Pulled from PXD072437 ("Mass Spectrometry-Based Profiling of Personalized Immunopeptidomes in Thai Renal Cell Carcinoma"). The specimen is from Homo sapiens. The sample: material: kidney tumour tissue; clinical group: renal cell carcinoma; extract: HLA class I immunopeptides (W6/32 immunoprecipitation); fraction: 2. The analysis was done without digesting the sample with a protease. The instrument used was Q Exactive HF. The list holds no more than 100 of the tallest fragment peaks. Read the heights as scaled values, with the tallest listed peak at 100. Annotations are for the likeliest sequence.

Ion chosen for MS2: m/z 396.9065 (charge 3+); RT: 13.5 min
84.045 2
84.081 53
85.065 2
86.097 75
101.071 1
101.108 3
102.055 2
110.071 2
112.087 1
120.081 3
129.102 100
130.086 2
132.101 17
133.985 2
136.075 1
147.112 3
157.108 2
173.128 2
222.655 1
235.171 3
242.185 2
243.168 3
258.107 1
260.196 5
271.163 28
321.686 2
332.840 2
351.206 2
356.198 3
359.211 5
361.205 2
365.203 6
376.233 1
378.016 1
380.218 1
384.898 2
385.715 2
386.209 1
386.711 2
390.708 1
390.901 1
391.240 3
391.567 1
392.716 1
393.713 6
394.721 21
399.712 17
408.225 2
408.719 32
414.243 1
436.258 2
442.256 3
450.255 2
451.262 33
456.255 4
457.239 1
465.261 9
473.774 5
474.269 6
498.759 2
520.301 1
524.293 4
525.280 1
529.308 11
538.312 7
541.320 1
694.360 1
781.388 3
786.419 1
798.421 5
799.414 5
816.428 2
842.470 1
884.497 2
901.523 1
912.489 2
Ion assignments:
86.097: imm L/I
84.081: imm K-NH3
408.719: b(7) 2+
271.163: b(4) 2+
132.101: y(1)
399.712: b(7)-H2O 2+
529.308: b(9) 2+
465.261: b(8) 2+
365.203: b(6) 2+
260.196: y(2)
798.421: b(7)-H2O
456.255: b(8)-H2O 2+
524.293: b(4)-NH3
356.198: b(6)-H2O 2+
243.168: y(2)-NH3
101.108: imm K
242.185: y(2)-H2O
912.489: b(8)-NH3
816.428: b(7)
157.108: b(2) 2+
321.686: b(5) 2+
390.901: parent-H2O 3+
541.320: b(4)
520.301: b(9)-H2O 2+
112.087: imm R-NH3
ID: RRLDTSSLKL
Match confidence: high, 99%
Not ruled out: nothing close
Elemental formula: C50H93N17O16
Calculated mass: 1187.6986 Da
Precursor mass error: -0.8 ppm
Intensity explained: 53%
Species: Homo sapiens
Measured neutral mass: 1187.698 Da